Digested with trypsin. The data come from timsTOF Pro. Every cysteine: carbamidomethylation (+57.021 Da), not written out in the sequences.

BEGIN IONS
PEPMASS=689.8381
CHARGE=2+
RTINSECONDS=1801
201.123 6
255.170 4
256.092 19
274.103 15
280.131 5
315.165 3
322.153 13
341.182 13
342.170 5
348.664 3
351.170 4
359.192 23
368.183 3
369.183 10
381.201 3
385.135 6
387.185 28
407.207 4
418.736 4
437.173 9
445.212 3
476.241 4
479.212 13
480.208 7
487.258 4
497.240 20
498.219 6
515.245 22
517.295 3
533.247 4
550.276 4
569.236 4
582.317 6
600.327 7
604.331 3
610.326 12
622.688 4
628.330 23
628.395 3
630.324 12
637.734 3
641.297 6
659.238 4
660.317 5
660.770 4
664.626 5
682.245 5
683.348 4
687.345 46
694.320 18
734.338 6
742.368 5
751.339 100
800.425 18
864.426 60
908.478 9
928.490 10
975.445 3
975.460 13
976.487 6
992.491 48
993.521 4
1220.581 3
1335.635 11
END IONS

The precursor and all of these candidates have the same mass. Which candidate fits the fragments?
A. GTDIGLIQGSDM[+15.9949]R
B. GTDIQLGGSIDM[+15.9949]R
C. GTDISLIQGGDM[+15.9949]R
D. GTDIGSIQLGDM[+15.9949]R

B
Compare the matched b and y ions: 6 for A, 13 for B, 6 for C and 7 for D.

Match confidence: high
Peaks accounted for:
322.153 y2
437.173 y3
550.276 y4
694.320 y6
751.339 y7
864.426 y8
992.491 y9
1220.581 y11
274.103 b3
387.185 b4
515.245 b5
628.330 b6
742.368 b8
533.247 y4-NH3
630.324 y6-CH4SO
687.345 y7-CH4SO
800.425 y8-CH4SO
975.460 y9-NH3
256.092 b3-H2O
369.183 b4-H2O
497.240 b5-H2O
498.219 b5-NH3
610.326 b6-H2O
359.192 a4
201.123 internal SI
315.165 internal LGGS